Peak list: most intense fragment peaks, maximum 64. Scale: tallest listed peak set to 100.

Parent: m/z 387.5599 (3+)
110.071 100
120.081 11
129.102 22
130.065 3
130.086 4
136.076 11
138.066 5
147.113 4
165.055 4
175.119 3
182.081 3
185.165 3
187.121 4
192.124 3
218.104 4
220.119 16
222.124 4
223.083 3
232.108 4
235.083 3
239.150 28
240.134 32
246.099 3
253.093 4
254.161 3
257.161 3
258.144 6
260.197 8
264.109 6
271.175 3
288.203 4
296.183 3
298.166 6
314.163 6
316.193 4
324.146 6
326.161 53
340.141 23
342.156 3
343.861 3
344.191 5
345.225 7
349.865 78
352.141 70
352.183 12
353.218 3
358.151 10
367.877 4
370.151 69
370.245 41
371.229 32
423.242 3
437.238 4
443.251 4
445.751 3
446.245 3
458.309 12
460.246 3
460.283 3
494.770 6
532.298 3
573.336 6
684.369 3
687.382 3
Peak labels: 288.203 y2 +RL | 458.309 y4 +AV | 573.336 y5 +D | 460.283 b3 +RRF | 352.183 b5^2 +QD | 437.238 b7^2 +AV | 271.175 y2-17 | 370.245 y3-17 | 684.369 y6-17 | 296.183 b2-17 | 443.251 b3-17 | 120.081 imm F
Rank 1: RRFQDAVRL, probability 90%
Modifications: none | Molecular formula: C50H85N19O13 | Precursor error: +0.4 ppm | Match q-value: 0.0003 | Order not fixed by the main ion series: R1-F3, A6-V7, R8-L9

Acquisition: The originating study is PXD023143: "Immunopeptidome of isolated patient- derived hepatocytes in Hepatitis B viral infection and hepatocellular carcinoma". Species sampled: Homo sapiens. The sample: extract: HLA-I bound peptides (immunoprecipitation). The peptides were measured without protease digestion. The spectra come from Orbitrap Fusion Lumos, and fragmentation was by HCD.